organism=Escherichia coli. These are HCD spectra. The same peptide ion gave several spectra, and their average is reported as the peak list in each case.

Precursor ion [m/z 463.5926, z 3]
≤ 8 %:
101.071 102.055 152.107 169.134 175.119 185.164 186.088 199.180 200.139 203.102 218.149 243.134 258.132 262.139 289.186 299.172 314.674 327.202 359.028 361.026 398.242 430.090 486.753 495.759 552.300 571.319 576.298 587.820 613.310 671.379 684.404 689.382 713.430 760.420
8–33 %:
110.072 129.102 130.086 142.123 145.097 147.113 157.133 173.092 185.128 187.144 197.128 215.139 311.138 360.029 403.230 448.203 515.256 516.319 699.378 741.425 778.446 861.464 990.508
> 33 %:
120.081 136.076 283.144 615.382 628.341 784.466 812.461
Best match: LTALETALKGEDK
Estimated confidence: secure
Modifications: none
Chemical formula: C60H105N15O22
Monoisotopic mass: 1387.7559 Da
Intensity explained: 19%
Source protein: Chaperone protein DnaK (dnaK, P0A6Y8)
Taxon: Escherichia coli
Residues whose order the peaks leave open: L1-T2, G10-E11
Peak annotations:
- 102.06: imm. E
- 129.10: y1-H2O
- 130.09: y1-NH3
- 147.11: y1
- 187.14: a2
- 197.13: b2-H2O
- 215.14: b2
- 262.14: y2
- 448.20: y4
- 486.75: y9-H2O 2+
- 495.76: y9 2+
- 552.30: y10 2+
- 576.30: y5
- 587.82: y11 2+
- 689.38: y6
- 760.42: y7
- 861.46: y8
- 990.51: y9